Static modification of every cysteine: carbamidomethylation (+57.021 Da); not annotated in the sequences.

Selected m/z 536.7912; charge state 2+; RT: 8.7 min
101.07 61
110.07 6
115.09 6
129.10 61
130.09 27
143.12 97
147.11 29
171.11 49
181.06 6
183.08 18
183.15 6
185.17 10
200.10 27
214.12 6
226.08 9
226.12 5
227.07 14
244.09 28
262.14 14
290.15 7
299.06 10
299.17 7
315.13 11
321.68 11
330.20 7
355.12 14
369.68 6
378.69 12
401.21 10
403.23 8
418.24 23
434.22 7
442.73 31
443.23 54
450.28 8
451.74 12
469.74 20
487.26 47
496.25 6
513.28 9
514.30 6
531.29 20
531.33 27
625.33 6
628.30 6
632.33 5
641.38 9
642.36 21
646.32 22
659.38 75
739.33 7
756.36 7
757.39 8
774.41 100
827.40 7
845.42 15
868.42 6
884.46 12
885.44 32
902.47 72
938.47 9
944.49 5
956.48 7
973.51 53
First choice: VAQDQLRDK (confidence 0.99)
Theoretical neutral mass: 1071.5673 Da
Share of listed intensity explained: 78%
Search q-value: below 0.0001
Measured neutral mass: 1071.568 Da
Order not shown by the fragments: none
Ions assigned: [(101.07, "imm(Q)"), (129.10, "y1-H2O"), (130.09, "y1-NH3"), (143.12, "a2"), (147.11, "y1"), (171.11, "b2"), (200.10, "int AQ"), (244.09, "int QD"), (262.14, "y2"), (299.17, "b3"), (315.13, "int AQD"), (321.68, "y5-NH3++"), (330.20, "y5++"), (401.21, "y3-NH3"), (418.24, "y3"), (442.73, "y7-H2O++"), (443.23, "y7-NH3++"), (451.74, "y7++"), (487.26, "y8++"), (513.28, "int DQLR"), (514.30, "y4-NH3"), (531.33, "y4"), (641.38, "y5-H2O"), (642.36, "y5-NH3"), (659.38, "y5"), (757.39, "y6-NH3"), (774.41, "y6"), (884.46, "y7-H2O"), (885.44, "y7-NH3"), (902.47, "y7"), (956.48, "y8-NH3"), (973.51, "y8")]

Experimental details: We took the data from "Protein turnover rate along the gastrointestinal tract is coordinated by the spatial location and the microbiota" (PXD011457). The material is from Mus musculus. Recorded for this sample: fraction: SAX fraction pH 11. The enzyme used for digestion was trypsin. Fragmentation = HCD.